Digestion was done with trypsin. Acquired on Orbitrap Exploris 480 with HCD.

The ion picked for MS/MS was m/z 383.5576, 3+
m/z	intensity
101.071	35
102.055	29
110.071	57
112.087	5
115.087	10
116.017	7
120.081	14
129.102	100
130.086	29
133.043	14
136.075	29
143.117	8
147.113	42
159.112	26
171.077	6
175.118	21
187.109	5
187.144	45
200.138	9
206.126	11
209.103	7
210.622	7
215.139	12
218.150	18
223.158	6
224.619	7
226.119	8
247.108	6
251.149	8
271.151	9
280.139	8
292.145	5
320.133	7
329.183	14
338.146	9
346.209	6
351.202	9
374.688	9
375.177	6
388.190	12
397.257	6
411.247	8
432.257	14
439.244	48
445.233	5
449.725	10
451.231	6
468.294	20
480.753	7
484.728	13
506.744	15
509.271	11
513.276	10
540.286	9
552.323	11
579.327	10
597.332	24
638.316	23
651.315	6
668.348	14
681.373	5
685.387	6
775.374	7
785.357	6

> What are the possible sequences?
NRPALEAHLK (0.99)

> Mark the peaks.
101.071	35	?
102.055	29	imm E
110.071	57	imm H
112.087	5	imm R-NH3
115.087	10	?
116.017	7	?
120.081	14	?
129.102	100	y1-H2O+
130.086	29	y1-NH3+
133.043	14	?
136.075	29	?
143.117	8	?
147.113	42	y1+
159.112	26	?
171.077	6	?
175.118	21	?
187.109	5	?
187.144	45	?
200.138	9	?
206.126	11	?
209.103	7	?
210.622	7	?
215.139	12	?
218.150	18	?
223.158	6	?
224.619	7	?
226.119	8	?
247.108	6	?
251.149	8	?
271.151	9	b2+
280.139	8	?
292.145	5	?
320.133	7	int(EAH-H2O)
329.183	14	?
338.146	9	int(EAH)
346.209	6	?
351.202	9	?
374.688	9	?
375.177	6	?
388.190	12	?
397.257	6	y3+
411.247	8	a4+
432.257	14	?
439.244	48	b4+
445.233	5	b8++
449.725	10	?
451.231	6	int(LEAH)
468.294	20	y4+
480.753	7	?
484.728	13	?
506.744	15	?
509.271	11	?
513.276	10	?
540.286	9	?
552.323	11	b5+
579.327	10	y5-H2O+
597.332	24	y5+
638.316	23	?
651.315	6	?
668.348	14	?
681.373	5	b6+
685.387	6	?
775.374	7	?
785.357	6	?
Probable second peptide in the scan: M(ox)NIHEYQAK, 3+, precursor 383.85. Ions: 218.15 is y2+, 346.21 is y3+, 509.27 is y4+, 638.32 is y5+, 775.37 is y6+